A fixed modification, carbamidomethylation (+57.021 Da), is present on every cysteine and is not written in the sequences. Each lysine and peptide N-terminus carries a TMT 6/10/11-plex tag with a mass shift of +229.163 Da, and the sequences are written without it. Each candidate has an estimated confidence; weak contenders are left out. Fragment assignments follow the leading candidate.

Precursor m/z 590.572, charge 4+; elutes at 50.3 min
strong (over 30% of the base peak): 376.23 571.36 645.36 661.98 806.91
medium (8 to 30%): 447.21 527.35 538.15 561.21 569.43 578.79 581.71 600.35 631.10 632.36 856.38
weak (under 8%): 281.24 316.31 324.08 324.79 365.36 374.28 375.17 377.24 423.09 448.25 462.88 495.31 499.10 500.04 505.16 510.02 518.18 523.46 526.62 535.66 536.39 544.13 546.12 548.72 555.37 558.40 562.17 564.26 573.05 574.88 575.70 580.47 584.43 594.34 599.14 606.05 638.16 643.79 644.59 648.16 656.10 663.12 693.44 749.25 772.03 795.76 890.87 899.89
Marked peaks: 376.23 is y_1; 377.24 is y_1 M+1; 447.21 is y_2; 448.25 is y_2 M+1; 561.21 is y_3; 562.17 is y_3 M+1; 578.79 is b_9-H2O 2+; 645.36 is b_10 2+; 648.16 is y_4; 749.25 is b_5; 806.91 is b_13 2+; 856.38 is b_14 2+
Candidate: IPHGDPQSLDPPEVSNAK 90%
Chemical formula: C98[13C]8H169N25[15N]2O33
Calculated mass: 2358.2585 Da
Protein: A-type potassium channel modulatory protein DPP6 (Dpp6, Q9Z218)
Protein positions: 163-180
Measured neutral mass: 2358.259 Da
Residues the ladder does not order: I1-D5, P6-D10, P11-E13

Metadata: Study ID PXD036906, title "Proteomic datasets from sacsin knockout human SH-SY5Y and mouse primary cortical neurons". The sample was taken from Mus musculus. Protein digestion was performed with trypsin. The peptide ions were fragmented by CID. MS2 resolution: low (0.5 m/z tolerance).